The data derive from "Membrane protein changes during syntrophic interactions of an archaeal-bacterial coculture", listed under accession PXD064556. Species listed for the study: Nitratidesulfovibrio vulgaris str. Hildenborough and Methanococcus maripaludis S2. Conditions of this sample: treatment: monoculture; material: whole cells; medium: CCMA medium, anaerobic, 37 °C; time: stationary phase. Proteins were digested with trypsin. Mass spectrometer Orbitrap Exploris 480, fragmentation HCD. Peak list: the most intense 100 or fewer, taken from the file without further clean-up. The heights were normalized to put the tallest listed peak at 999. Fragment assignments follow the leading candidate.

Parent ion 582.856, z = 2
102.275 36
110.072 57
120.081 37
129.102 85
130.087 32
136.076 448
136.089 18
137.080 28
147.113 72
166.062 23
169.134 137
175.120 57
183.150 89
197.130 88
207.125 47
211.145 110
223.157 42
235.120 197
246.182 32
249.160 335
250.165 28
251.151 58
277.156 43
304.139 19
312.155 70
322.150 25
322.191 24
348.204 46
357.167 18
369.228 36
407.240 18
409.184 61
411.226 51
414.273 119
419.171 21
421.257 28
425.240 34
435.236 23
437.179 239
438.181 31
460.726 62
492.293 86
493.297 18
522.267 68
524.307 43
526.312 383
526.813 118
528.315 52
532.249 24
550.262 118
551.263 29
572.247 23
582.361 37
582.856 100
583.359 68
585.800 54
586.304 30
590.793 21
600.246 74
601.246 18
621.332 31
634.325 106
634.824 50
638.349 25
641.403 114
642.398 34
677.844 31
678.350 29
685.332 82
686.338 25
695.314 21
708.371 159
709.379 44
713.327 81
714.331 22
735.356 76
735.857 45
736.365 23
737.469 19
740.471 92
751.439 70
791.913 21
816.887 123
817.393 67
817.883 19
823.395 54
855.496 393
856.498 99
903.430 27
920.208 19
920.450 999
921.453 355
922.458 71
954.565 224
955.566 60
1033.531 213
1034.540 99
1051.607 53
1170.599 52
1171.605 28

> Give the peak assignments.
855.496	y8
526.312	y10(2+)
954.565	y9
414.273	y4
526.813	y10(2+) M+1
641.403	y6
211.145	b2
582.856	parent(2+)
856.498	y8 M+1
740.471	y7
183.150	a2
129.102	y1-H2O
147.113	y1
312.155	internal-PVD
751.439	b7
583.359	parent(2+) M+1
955.566	y9 M+1
528.315	y5
411.226	internal-PVDV
524.307	b5
425.240	b4
246.182	y2
130.087	y1-NH3
638.349	internal-PVDVLN

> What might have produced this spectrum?
LPVDVLNPAVK (confidence 99%)
Likely also present: LYDSPHLPDSEAVFR (3+, m/z 582.62): y1 175.120, b2 277.156, y2 322.191, y3 421.257, y4 492.293, y6 708.371, b6 713.327, y7 823.395, y8 920.450, y9 1033.531, y10 1170.599